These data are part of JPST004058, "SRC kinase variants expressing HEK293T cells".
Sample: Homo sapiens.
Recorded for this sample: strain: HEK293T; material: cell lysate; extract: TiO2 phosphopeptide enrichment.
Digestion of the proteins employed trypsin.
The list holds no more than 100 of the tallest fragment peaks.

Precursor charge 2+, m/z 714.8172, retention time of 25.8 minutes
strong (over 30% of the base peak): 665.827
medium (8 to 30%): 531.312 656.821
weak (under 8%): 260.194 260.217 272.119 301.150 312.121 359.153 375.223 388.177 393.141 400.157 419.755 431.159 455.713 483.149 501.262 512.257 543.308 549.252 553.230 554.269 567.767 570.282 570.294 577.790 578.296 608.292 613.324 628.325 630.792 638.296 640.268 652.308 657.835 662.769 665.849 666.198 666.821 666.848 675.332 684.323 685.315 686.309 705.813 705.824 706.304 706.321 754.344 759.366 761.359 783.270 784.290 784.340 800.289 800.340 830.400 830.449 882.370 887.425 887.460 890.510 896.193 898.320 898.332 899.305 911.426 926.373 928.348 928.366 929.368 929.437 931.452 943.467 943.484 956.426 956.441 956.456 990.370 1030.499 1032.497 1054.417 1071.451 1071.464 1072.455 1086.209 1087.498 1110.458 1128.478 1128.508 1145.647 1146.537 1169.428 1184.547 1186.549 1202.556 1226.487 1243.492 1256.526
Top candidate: GKDSLS(ph)DDGVDLK
Probability: 0.99
Runners-up: nothing close
PTMs: phosphorylation on S6
Chemical formula: C55H94N15O27P
Monoisotopic mass: 1427.6181 Da
Precursor error: +1.2 ppm
Matched intensity: 56%
Backbone bonds with an ion: 9 of 12
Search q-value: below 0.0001
Protein's organism: Homo sapiens
Residues the ladder does not order: G9-V10, L12-K13
Peaks accounted for:
ion	m/z
y2	260.194
y3	375.223
y5	531.312
y7	761.359
y8	928.366
y10	1128.478
y11	1243.492
y12++	686.309
b3	301.150
b4	388.177
b5	501.262
b8	898.320
b10	1054.417
b11	1169.428
y6-H2O	628.325
y8-H3PO4	830.400
y9-H3PO4	943.467
y10-H3PO4	1030.499
y10-H2O	1110.458
y11-NH3	1226.487
b6-H3PO4	570.294
b7-H3PO4	685.315
b8-H3PO4	800.340
b10-H3PO4	956.426
b11-H3PO4	1071.464
b12-H3PO4	1184.547
precursor-H3PO4++	665.827
precursor-H2O++	705.813
precursor-NH3++	706.304
internal DSLS(ph)	483.149
precursor-H2O++ isotope	706.321
y8 isotope	929.368